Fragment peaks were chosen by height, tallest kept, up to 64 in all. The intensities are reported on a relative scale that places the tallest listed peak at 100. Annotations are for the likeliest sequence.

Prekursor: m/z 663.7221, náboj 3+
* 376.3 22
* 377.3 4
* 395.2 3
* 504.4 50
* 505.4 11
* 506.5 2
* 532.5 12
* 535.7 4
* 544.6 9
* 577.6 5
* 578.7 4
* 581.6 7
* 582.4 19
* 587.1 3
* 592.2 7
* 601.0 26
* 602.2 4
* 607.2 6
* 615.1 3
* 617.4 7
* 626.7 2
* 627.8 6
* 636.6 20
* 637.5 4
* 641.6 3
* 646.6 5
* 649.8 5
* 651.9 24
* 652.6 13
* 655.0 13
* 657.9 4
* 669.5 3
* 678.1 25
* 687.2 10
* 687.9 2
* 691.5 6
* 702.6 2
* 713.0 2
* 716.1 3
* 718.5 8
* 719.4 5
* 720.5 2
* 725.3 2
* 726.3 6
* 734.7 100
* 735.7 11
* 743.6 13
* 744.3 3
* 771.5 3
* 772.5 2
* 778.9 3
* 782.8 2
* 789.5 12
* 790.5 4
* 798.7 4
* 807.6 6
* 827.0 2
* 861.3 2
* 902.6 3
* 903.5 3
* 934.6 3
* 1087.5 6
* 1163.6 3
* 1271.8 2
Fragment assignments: 376.3 y1 +K[TMT6plex] | 504.4 y2 +Q | 617.4 y3 +L | 718.5 y4 +T | 789.5 y5 +A | 691.5 b4 | 1087.5 b8 | 601.0 b9²⁺ +I | 1271.8 b10 +A | 636.6 b10²⁺ | 687.2 b11²⁺ +T | 743.6 b12²⁺ +L | 678.1 b11-H2O²⁺ | 734.7 b12-H2O²⁺ | 544.6 y8²⁺ or b8²⁺ | 505.4 y2 isotope | 719.4 y4 isotope | 790.5 y5 isotope
First choice: [TMT6plex]-FSINPNGQIATLQK[TMT6plex] (prob. 0.99)
Molecular formula: C84[13C]8H151N21[15N]2O25; Mass error: -0.8 ppm; Share of listed intensity explained: 59%; Backbone bonds with an ion: 7 of 13; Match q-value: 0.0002; From protein: Protocadherin Fat 2 (FAT2, Q9NYQ8); Location: 2529-2542

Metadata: Sampled organism(s): Homo sapiens. Recorded for this sample: fraction: 2. Enzymatic digestion was performed using trypsin. The spectra come from Orbitrap Fusion Lumos, and fragmentation was by CID. Fragment m/z values are accurate only to about 0.5.